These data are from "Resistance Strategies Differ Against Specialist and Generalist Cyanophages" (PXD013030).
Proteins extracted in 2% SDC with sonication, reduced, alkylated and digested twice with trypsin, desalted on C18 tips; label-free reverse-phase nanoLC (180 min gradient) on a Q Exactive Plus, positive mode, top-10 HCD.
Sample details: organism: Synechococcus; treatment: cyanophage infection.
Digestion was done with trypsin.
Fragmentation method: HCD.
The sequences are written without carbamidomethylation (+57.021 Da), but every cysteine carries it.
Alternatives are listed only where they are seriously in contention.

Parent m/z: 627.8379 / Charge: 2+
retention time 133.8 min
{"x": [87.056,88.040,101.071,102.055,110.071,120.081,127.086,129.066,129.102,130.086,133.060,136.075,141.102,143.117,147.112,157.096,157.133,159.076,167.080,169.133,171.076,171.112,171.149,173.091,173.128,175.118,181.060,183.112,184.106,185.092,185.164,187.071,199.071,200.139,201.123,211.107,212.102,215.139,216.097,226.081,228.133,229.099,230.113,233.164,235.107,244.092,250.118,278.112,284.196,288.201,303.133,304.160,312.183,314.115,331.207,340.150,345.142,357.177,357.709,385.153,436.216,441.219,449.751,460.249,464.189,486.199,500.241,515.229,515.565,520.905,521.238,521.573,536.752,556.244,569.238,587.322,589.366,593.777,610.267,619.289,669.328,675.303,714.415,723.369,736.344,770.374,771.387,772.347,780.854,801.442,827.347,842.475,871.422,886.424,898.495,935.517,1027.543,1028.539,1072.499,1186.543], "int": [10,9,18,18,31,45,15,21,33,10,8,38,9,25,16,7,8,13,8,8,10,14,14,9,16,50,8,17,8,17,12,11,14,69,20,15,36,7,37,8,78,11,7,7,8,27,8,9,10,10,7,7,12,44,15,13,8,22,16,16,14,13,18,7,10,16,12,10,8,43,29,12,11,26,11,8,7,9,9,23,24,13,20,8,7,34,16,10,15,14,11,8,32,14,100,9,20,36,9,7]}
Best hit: INEPSPSLLER
How sure: high, 99%
PTMs: none; Chemical formula: C54H91N15O19; Theoretical neutral mass: 1253.6616 Da; Backbone bonds with an ion: 6 of 10; Measured neutral mass: 1253.661 Da
Fragment assignments: 898.50 [y8] | 228.13 [b2] | 200.14 [a2] | 175.12 [y1] | 357.18 [b3] | 1027.54 [y9] | 714.42 [y6] | 102.06 [imm. E] | 449.75 [y8++] | 357.71 [y6++] | 211.11 [b2-NH3] | 801.44 [y7] | 436.22 [b4-H2O] | 340.15 [b3-NH3] | 87.06 [imm. N] | 304.16 [y2]